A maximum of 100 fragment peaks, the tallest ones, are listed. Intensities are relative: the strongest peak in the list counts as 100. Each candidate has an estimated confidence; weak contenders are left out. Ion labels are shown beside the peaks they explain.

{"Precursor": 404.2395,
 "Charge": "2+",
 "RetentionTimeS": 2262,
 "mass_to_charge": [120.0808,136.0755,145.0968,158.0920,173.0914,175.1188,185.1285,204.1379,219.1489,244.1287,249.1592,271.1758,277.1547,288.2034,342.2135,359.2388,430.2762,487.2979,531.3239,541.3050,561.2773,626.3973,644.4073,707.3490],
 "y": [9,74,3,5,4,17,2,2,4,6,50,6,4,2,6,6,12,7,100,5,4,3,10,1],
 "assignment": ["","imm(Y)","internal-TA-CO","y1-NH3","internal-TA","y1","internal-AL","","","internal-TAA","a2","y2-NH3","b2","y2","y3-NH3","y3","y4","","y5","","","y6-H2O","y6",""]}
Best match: YITAALR
Confidence: 0.99
Other possibilities: -
Calculated mass: 806.4650 Da | Intensity explained: 91% | Taxon: Homo sapiens | Observed mass: 806.464 Da | Peptide ends: one end was not made by the enzyme | Order not fixed by the main ion series: none

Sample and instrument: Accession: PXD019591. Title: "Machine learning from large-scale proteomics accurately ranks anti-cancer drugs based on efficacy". The sample under study is from Homo sapiens. Experimental condition: material: cancer cell line. The digest was prepared with trypsin. Run on Q Exactive Plus.